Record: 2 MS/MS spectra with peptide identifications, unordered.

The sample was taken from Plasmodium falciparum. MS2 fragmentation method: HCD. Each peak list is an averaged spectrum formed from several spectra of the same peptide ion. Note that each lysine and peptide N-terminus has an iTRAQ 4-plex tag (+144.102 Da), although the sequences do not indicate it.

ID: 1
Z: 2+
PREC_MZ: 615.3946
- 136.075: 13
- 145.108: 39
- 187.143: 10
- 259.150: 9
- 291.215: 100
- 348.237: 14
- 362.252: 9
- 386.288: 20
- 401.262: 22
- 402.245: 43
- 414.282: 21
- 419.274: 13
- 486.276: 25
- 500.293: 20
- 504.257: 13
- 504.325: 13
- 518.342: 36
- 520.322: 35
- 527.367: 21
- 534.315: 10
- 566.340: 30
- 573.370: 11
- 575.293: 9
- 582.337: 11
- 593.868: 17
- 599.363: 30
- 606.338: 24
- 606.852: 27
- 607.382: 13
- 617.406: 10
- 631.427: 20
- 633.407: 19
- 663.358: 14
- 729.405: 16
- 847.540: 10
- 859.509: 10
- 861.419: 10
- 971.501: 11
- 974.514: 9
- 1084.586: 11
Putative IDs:
1. NINLIVQK	0.99
Labelled peaks:
| m/z | ion |
|---|---|
| 291.22 | y1 |
| 402.25 | y2-NH3 |
| 145.11 | cleaved tag |
| 518.34 | y3 |
| 599.36 | b4 |
| 486.28 | b3 |
| 401.26 | y2-H2O |
| 631.43 | y4 |
| 419.27 | y2 |
| 582.34 | b4-NH3 |
| 259.15 | b1 |

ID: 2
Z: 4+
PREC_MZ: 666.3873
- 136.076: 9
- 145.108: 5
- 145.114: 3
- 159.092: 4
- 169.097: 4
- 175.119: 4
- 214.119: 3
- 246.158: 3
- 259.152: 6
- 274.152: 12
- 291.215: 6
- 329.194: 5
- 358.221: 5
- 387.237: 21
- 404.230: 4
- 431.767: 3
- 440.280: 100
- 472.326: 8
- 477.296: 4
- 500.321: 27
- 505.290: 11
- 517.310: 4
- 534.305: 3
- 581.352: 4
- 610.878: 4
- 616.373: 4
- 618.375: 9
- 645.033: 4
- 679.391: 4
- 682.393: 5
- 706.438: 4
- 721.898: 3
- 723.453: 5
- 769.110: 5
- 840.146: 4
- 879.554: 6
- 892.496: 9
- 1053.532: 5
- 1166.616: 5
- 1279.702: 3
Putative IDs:
1. NVFIIGATNRPDIIDPAILRPGR	0.90
Labelled peaks:
| m/z | ion |
|---|---|
| 440.28 | y8^2 |
| 505.29 | b3 |
| 892.50 | b15^2 |
| 618.38 | b4 |
| 259.15 | b1 |
| 879.55 | y8 |
| 358.22 | b2 |
| 682.39 | y19^3 |
| 329.19 | y3 |
| 769.11 | y21^3 |
| 145.11 | cleaved tag |
| 581.35 | y5-NH3 |
| 175.12 | y1 |
| 169.10 | internal PA |
| 610.88 | y11^2 |
| 477.30 | a3 |
| 721.90 | b12^2 |
| 431.77 | y8-NH3^2 |